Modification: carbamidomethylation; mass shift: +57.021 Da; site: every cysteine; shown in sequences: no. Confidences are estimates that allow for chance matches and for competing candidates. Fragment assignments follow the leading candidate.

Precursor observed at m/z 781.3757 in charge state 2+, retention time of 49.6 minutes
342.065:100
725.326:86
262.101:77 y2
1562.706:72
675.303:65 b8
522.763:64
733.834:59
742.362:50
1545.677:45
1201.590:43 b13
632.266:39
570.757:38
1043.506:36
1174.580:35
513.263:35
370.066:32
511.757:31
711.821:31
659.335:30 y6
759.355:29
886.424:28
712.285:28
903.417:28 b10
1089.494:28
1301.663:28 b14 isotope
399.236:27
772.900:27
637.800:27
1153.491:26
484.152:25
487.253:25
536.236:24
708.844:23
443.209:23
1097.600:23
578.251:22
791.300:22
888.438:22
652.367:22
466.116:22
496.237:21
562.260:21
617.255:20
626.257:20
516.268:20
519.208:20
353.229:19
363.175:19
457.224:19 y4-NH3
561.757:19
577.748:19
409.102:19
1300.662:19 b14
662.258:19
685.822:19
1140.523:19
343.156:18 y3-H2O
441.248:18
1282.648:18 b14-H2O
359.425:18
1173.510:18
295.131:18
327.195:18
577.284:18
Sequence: GTPGFSGADLANLVNE [60%]

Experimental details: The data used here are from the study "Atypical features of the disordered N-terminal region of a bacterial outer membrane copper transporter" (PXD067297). The sample was taken from Caulobacter vibrioides NA1000. Conditions of this sample: strain: NA1000; medium: PYE. Enzymatic digestion was performed using trypsin. Tandem mass spectra were obtained on timsTOF Pro.